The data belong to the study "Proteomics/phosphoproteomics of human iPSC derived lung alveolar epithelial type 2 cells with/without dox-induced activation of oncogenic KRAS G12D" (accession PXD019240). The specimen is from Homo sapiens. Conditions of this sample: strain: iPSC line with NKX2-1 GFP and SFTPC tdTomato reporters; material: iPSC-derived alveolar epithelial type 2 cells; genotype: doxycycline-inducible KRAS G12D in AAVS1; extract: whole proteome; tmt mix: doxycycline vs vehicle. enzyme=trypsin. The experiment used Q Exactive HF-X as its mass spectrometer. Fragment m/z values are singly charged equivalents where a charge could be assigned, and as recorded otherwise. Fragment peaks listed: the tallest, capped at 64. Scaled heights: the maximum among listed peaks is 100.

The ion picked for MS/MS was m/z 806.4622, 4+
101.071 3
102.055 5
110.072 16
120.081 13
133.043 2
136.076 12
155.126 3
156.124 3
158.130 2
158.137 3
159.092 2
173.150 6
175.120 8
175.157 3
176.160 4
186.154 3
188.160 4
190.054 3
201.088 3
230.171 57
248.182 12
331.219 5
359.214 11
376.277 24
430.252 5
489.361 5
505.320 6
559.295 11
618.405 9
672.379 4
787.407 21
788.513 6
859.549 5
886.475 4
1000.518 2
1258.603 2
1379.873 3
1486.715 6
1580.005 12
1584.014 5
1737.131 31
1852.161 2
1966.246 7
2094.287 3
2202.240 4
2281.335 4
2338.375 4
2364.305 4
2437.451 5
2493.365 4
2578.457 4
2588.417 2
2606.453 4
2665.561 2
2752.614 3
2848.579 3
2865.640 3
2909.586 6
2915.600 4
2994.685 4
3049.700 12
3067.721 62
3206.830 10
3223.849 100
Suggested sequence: [TMT6plex]-EAELDVNEELDK[TMT6plex]K[TMT6plex]YAGLLEK[TMT6plex]
Est. probability: 99%
Monoisotopic mass: 3221.8207 Da
Share of listed intensity explained: 40%
Cleavages seen: 17 of 19
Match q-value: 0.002
Protein: Platelet-activating factor acetylhydrolase IB subunit beta (PAFAH1B1, P43034)
Residues: 34-53
Taxon: Homo sapiens
Order not fixed by the main ion series: K13-Y14, G16-L17
Ions assigned:
whole tag	230.171
y9	1737.131
y1	376.277
b5	787.407
imm. Y	136.076
b1	359.214
b3	559.295
y3	618.405
y5	788.513
b11	1486.715
y2	505.320
y6	859.549
a1	331.219
imm. E	102.055
b2	430.252
b4	672.379
b6	886.475
b14	2364.305
y12	2094.287
y8	1379.873
b9	1258.603
b17-NH3	2588.417
y10	1852.161
b7	1000.518